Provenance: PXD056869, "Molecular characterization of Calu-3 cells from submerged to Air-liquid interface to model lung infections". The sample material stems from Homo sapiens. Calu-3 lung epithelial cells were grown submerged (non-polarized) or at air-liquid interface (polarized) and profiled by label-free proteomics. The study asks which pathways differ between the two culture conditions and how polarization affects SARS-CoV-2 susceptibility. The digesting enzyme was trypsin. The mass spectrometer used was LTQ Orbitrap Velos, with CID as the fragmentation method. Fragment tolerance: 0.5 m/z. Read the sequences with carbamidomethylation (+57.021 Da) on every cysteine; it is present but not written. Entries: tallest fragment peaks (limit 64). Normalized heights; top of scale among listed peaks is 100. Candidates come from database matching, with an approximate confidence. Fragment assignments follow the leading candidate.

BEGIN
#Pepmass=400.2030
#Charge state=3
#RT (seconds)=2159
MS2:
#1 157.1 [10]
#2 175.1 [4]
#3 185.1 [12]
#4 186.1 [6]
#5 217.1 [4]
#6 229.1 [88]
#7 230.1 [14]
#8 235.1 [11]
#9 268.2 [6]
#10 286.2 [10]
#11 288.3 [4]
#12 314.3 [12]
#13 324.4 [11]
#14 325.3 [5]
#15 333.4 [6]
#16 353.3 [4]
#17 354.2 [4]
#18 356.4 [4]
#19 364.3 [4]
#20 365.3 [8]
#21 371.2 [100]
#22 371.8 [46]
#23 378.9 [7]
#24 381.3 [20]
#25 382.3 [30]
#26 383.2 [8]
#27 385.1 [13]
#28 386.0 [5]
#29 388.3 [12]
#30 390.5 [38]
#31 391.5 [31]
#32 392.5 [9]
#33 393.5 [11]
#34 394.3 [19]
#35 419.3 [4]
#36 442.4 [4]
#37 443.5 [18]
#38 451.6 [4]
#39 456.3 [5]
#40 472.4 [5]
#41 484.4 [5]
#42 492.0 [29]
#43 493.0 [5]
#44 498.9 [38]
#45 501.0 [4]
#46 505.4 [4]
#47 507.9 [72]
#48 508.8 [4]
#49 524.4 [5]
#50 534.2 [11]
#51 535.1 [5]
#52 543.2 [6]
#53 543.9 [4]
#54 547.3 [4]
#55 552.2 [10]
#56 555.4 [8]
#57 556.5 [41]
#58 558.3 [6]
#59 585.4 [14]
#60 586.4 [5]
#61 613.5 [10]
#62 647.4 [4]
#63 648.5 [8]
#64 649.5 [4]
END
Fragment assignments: a2 or y1-H2O (157.1), y1 (175.1), b2 (185.1), a3 (286.2), y2 (288.3), b3 (314.3), y5(2+) or b6-H2O(2+) (324.4), y9(3+) (371.2), b7(2+) (390.5), precursor-H2O(3+) (394.3), y3 (419.3), y7(2+) (443.5), y8(2+) (507.9), y4 (534.2), b5 (552.2), y9(2+) (556.5)
Likeliest peptide: SPETHLDMLR (0.99)
Elemental formula: C50H83N15O17S; Calculated monoisotopic mass: 1197.5812 Da; Precursor mass error: +5.0 ppm; Share of listed intensity explained: 41%; Bond coverage: 8 of 9; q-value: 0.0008; From protein: Receptor tyrosine-protein kinase erbB-2 (ERBB2, P04626); Location: 38-47; Species: Homo sapiens; Precursor neutral mass: 1197.587 Da; Termini: one end was not made by the enzyme; Order not shown by the fragments: T4-H5